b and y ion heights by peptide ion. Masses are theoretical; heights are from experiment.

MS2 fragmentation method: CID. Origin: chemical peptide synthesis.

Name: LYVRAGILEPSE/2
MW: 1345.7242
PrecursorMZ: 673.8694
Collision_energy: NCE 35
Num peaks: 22
235.09 7 y2
277.15 2 b2
332.15 51 y3
461.19 10 y4
508.30 2 b9++
532.32 4 b4
535.80 2 y10++
556.83 4 b10++
574.27 5 y5
600.34 8 b11++
603.36 2 b5
617.33 1 y11++
660.38 2 b6
687.36 1 y6
744.38 1 y7
773.47 15 b7
815.41 3 y8
886.55 28 b8
971.52 3 y9
1015.59 100 b9
1070.58 5 y10
1199.68 1 b11

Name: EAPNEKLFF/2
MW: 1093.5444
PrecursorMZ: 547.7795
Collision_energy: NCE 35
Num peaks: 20
166.09 39 y1
201.09 11 b2
277.67 12 y4++
298.14 4 b3
313.15 40 y2
391.71 9 b7++
399.21 11 y6++
412.18 5 b4
426.24 7 y3
447.74 100 y7++
465.24 96 b8++
483.26 23 y8++
541.23 5 b5
554.33 11 y4
669.32 11 b6
683.38 5 y5
782.40 12 b7
797.42 5 y6
894.47 14 y7
929.47 54 b8

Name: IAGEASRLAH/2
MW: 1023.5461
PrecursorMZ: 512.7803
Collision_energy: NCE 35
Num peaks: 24
156.08 19 y1
185.13 9 b2
227.11 6 y2
242.15 5 b3
327.69 4 y6++
340.20 4 y3
343.19 5 b7++
371.19 6 b4
392.21 4 y7++
399.73 2 b8++
420.72 87 y8++
435.25 2 b9++
442.23 4 b5
456.24 79 y9++
496.30 16 y4
529.26 2 b6
583.33 28 y5
654.37 48 y6
685.36 16 b7
783.41 6 y7
798.45 14 b8
840.43 50 y8
869.48 100 b9
911.47 11 y9

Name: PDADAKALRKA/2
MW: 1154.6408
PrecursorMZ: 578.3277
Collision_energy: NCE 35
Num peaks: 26
213.09 7 b2
218.15 3 y2
284.12 8 b3
299.65 3 b6++
335.16 4 b7++
343.74 2 y6++
374.25 8 y3
379.26 28 y7++
399.15 25 b4
436.77 7 y8++
469.76 10 b9++
470.19 13 b5
472.29 100 y9++
487.34 17 y4
529.80 19 y10++
533.80 86 b10++
558.37 64 y5
598.28 10 b6
669.32 8 b7
686.47 23 y6
757.50 48 y7
782.40 11 b8
872.53 8 y8
938.51 7 b9
943.57 7 y9
1058.60 2 y10

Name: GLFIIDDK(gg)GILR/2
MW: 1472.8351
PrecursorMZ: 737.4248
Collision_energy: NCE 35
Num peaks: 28
288.20 29 y2
318.18 37 b3
401.29 9 y3
408.24 2 y6++
431.27 42 b4
458.31 37 y4
465.75 3 y7++
508.77 3 b8++
522.30 16 y8++
537.28 4 b9++
544.35 24 b5
578.84 29 y9++
593.83 6 b10++
650.37 6 b11++
652.37 69 y10++
659.38 20 b6
700.45 46 y5
708.91 78 y11++
774.40 11 b7
815.47 26 y6
930.50 100 y7
1016.54 26 b8
1043.58 82 y8
1073.56 4 b9
1156.67 11 y9
1186.65 23 b10
1299.73 20 b11
1303.74 5 y10

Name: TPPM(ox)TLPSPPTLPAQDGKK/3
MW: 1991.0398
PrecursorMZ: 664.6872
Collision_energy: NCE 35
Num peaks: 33
199.11 2 b2
296.16 2 b3
332.23 3 y3
372.21 11 y7++
428.75 2 y8++
443.20 16 b4
447.26 1 y4
479.27 2 y9++
527.80 5 y10++
544.24 12 b5
575.31 9 y5
576.32 60 y11++
619.84 7 y12++
646.35 43 y6
657.33 19 b6
668.37 3 y13++
724.91 4 y14++
743.40 59 y7
754.38 2 b7
775.43 100 y15++
841.41 31 b8
848.95 7 y16++
856.49 6 y8
897.48 93 y17++
923.47 44 b18++
938.47 2 b9
946.00 1 y18++
957.54 7 y9
1054.59 18 y10
1136.57 4 b11
1151.64 3 y11
1249.65 5 b12
1335.73 1 y13

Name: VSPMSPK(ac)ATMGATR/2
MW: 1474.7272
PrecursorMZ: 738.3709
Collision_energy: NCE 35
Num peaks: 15
404.23 2 y4
415.20 1 b4
487.76 1 y9++
502.23 3 b5
531.27 2 y10++
535.27 1 y5
636.31 10 y6
645.32 100 y12++
688.84 5 y13++
707.35 2 y7
840.43 2 b8
974.51 19 y9
1061.54 10 y10
1072.52 1 b10
1289.63 1 y12

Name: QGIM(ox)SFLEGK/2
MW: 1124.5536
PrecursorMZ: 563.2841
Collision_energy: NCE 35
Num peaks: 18
186.09 5 b2
204.13 73 y2
297.17 2 y5++
299.17 9 b3
333.18 61 y3
414.20 18 y7++
446.26 45 y4
470.74 15 y8++
499.25 5 y9++
533.24 1 b5
593.33 28 y5
680.31 100 b6
793.39 6 b7
827.40 33 y7
922.43 15 b8
940.48 6 y8
979.46 5 b9
997.50 5 y9

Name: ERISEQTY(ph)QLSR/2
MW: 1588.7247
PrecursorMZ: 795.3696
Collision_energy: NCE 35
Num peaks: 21
262.15 3 y2
286.15 4 b2
375.24 4 y3
399.24 4 b3
486.27 4 b4
503.29 3 y4
544.23 1 b8++
596.26 2 y9++
615.31 10 b5
730.85 34 y11++
743.37 6 b6
746.32 100 y5
844.42 1 b7
847.37 9 y6
975.43 3 y7
1087.45 1 b8
1104.47 4 y8
1191.50 24 y9
1304.59 15 y10
1328.59 3 b10
1415.62 2 b11

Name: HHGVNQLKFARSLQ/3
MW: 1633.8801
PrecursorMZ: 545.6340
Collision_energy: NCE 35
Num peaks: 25
273.13 2 b5++
275.13 28 b2
337.16 9 b6++
361.20 4 y6++
393.70 7 b7++
425.25 7 y7++
431.21 4 b4
457.75 5 b8++
481.79 18 y8++
503.29 11 y4
531.29 26 b9++
566.80 7 b10++
574.33 16 y5
602.84 4 y10++
644.85 12 b11++
652.38 7 y11++
673.32 14 b6
680.89 100 y12++
688.37 12 b12++
721.40 54 y6
744.91 56 b13++
749.42 32 y13++
786.40 16 b7
849.49 19 y7
962.58 4 y8

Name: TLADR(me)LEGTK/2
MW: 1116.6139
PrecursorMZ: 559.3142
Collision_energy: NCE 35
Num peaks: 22
215.14 22 b2
248.16 5 y2
286.18 3 b3
305.18 49 y3
359.22 14 y6++
401.20 18 b4
407.23 2 b7++
416.73 4 y7++
434.22 11 y4
435.74 1 b8++
452.25 39 y8++
486.26 3 b9++
508.79 21 y9++
547.31 9 y5
571.32 11 b5
684.40 15 b6
717.43 60 y6
813.45 100 b7
832.45 11 y7
870.47 21 b8
903.49 63 y8
971.52 50 b9

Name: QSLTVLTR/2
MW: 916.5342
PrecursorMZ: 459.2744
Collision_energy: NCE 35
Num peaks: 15
175.12 5 y1
216.10 5 b2
276.17 31 y2
295.19 2 y5++
329.18 4 b3
351.73 4 y6++
389.25 100 y3
395.25 12 y7++
430.23 2 b4
488.32 31 y4
529.30 1 b5
589.37 21 y5
642.38 1 b6
702.45 11 y6
789.48 2 y7